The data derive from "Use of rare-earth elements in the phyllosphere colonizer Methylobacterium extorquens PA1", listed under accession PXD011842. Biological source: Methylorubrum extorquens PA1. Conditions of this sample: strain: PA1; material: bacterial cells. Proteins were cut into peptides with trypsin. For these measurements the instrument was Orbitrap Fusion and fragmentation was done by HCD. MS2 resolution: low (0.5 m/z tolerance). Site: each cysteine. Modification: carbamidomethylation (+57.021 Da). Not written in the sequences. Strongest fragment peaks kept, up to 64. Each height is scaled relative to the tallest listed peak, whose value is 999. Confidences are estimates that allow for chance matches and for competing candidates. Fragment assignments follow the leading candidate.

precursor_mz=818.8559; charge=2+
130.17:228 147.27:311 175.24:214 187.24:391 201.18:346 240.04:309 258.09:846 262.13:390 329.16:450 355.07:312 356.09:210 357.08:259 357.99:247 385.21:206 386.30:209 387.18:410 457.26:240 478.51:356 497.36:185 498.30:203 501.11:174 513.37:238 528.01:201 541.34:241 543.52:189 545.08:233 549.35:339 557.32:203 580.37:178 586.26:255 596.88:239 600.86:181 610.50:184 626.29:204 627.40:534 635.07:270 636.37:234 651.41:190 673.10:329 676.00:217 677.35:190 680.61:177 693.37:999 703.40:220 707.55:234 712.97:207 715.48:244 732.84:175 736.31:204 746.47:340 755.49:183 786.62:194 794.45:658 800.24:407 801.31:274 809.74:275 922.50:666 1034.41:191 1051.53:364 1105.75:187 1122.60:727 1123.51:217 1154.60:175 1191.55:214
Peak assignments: [(693.37, "y7"), (258.09, "b3"), (1122.60, "y11"), (922.50, "y9"), (794.45, "y8"), (387.18, "b4"), (187.24, "b2"), (262.13, "y2"), (1051.53, "y10"), (549.35, "y5"), (586.26, "b6"), (715.48, "b7"), (636.37, "y6"), (1123.51, "y11 M+1"), (175.24, "y1"), (498.30, "b5-17"), (497.36, "b5-18")]
Top candidate: DAAEQAEQTGSTGESR, 0.99
Modified residues: none; Calculated monoisotopic mass: 1635.6972 Da; Cleavages seen: 12 of 15; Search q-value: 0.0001; From protein: DUF2865 domain-containing protein (KEC54_27105, A0AAX3WGM4); Location: 331-346; Protein's organism: Methylorubrum extorquens; Precursor neutral mass: 1635.697 Da; Stretches of unproven order: D1-A2, T12-E14